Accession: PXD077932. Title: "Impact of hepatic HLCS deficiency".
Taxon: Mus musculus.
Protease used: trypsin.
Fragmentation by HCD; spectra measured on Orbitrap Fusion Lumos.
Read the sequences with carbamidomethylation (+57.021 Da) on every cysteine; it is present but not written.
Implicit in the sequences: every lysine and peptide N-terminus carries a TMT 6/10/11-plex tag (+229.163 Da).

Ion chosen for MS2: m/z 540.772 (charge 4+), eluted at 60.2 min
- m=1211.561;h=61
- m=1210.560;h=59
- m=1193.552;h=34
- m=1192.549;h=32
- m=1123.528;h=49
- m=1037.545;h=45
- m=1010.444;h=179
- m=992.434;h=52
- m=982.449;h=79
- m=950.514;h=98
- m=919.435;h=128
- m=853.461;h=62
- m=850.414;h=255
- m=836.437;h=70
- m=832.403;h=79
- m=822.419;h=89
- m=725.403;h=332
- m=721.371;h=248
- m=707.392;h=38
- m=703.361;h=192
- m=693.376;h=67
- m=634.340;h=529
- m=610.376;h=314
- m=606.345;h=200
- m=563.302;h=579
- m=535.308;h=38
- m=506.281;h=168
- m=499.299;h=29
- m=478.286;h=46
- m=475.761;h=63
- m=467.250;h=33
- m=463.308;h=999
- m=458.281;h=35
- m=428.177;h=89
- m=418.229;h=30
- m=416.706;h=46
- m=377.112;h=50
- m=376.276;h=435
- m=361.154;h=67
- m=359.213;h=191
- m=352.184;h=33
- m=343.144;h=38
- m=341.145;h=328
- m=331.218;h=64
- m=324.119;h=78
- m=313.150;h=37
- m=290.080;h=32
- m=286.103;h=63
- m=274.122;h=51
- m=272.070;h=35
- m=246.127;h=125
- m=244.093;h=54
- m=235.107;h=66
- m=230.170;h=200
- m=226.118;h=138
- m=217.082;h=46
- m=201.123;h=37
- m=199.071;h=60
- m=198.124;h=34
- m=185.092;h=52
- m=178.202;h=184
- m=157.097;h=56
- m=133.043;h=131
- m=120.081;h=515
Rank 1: EFGASECISPQDFSK (almost certain)
Intensity explained: 93%
Cleavages seen: 14 of 14
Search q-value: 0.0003
Species: Mus musculus
Observed mass: 2159.059 Da
Peak identities: [(376.276, "y1"), (463.308, "y2"), (610.376, "y3"), (725.403, "y4"), (853.461, "y5"), (950.514, "y6"), (475.761, "y6^2+"), (1037.545, "y7"), (359.213, "b1"), (506.281, "b2"), (563.302, "b3"), (634.340, "b4"), (721.371, "b5"), (850.414, "b6"), (1010.444, "b7"), (1123.528, "b8"), (1210.560, "b9"), (707.392, "y4-H2O"), (836.437, "y5-NH3"), (418.229, "y5-H2O^2+"), (467.250, "y6-NH3^2+"), (703.361, "b5-H2O"), (832.403, "b6-H2O"), (992.434, "b7-H2O"), (1192.549, "b9-H2O"), (331.218, "a1"), (478.286, "a2"), (535.308, "a3"), (606.345, "a4"), (693.376, "a5"), (822.419, "a6"), (982.449, "a7"), (157.097, "int SP-CO"), (185.092, "int SP"), (198.124, "int PQ-CO"), (199.071, "int SE-H2O"), (201.123, "int IS"), (217.082, "int SE"), (226.118, "int PQ"), (235.107, "int FS"), (244.093, "int QD"), (246.127, "int CI-CO"), (272.070, "int EC-H2O"), (274.122, "int CI"), (290.080, "int EC"), (313.150, "int SPQ"), (341.145, "int PQD"), (343.144, "int CIS-H2O"), (361.154, "int CIS"), (377.112, "int SEC"), (428.177, "int SPQD"), (120.081, "imm F"), (133.043, "imm C(cam)"), (230.170, "cleaved tag"), (1193.552, "b9-H2O iso1"), (1211.561, "b9 iso1")]